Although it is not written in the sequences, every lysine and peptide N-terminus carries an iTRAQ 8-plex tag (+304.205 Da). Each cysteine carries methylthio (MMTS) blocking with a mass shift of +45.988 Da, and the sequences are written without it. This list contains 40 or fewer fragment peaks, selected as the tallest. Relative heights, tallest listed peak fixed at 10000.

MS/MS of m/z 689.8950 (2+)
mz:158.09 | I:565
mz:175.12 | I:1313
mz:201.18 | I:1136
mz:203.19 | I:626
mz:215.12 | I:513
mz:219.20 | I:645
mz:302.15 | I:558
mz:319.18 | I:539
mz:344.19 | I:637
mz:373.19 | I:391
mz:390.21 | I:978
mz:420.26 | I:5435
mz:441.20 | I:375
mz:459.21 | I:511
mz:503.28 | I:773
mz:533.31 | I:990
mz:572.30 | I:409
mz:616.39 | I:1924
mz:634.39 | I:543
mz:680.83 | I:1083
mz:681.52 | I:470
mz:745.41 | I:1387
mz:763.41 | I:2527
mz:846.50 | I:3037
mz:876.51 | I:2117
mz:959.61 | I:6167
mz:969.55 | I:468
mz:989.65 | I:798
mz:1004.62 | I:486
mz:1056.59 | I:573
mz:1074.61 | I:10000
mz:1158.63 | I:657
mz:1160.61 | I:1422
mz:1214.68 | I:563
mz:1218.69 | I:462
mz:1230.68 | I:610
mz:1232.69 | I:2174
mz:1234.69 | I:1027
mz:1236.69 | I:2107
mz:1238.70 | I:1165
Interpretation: DITELIASGR
Conf.: 99%
Formula: C52[13C]7H103N16[15N]O20
Precursor mass error: -1.2 ppm
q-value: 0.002
Residues the ladder does not order: S8-G9
Marked peaks: 158.09 y1-NH3, 175.12 y1, 215.12 y2-NH3, 302.15 y3-NH3, 319.18 y3, 390.21 y4, 420.26 b1, 503.28 y5, 533.31 b2, 616.39 y6 or b3-H2O, 634.39 b3, 680.83 prec-H2O^2, 745.41 y7 or b4-H2O, 763.41 b4, 846.50 y8, 876.51 b5, 959.61 y9, 989.65 b6

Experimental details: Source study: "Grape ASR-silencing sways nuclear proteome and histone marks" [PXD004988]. Organism: Vitis vinifera. The sample: strain: 41B embryogenic cell line; material: nuclei of embryogenic suspension cells; medium: half-strength MS medium with glycerol, maltose and naphthoxyacetic acid; extract: NaCl fraction (nucleosolic proteins); itraq mix: wild type (4 channels) and VvMSA-RNAi (4 channels). Protease for the digest: trypsin. Mass spectrometer: LTQ Orbitrap Velos. The fragment scans are low resolution (about ±0.5 m/z).